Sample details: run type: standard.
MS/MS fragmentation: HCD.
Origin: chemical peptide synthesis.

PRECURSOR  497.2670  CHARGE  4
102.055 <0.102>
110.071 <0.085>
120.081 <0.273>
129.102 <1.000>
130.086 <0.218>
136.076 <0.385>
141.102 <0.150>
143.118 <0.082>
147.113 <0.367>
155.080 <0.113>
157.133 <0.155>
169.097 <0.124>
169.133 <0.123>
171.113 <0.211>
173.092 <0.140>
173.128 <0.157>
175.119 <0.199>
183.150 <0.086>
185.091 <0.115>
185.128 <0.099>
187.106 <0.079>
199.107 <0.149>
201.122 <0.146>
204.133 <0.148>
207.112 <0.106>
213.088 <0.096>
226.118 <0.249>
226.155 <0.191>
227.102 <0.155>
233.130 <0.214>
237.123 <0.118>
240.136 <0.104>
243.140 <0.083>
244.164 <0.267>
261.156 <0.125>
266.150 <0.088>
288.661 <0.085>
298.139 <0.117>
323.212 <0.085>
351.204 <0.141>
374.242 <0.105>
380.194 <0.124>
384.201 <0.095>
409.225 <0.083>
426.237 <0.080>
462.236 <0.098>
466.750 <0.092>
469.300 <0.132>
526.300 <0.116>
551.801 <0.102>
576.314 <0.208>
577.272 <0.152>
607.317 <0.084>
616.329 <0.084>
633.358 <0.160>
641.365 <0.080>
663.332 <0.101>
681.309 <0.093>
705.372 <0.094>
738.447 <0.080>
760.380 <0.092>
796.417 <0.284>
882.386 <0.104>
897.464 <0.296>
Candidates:
1. KNPSVVIKPEAC[Carbamidomethyl]SPQFGK (strong, 90%)
Calculated mass: 1985.0404 Da; Precursor mass error: -0.8 ppm; Share of listed intensity explained: 36%; Residues the ladder does not order: K1-V5, V6-I7, K8-S13
Assigned peaks: y1-H2O = 129.102, y1 = 147.113, imm F = 120.081, b2-NH3 = 226.118, y1-NH3 = 130.086, y5 = 576.314, y2 = 204.133, y3 = 351.204, PEA internal = 298.139, b5 = 526.300, y4^2+ = 240.136, imm E = 102.055, y4-NH3 = 462.236, y5^2+ = 288.661, b4-H2O = 409.225, KPEA internal = 426.237, b7 = 738.447, y2-NH3 = 187.106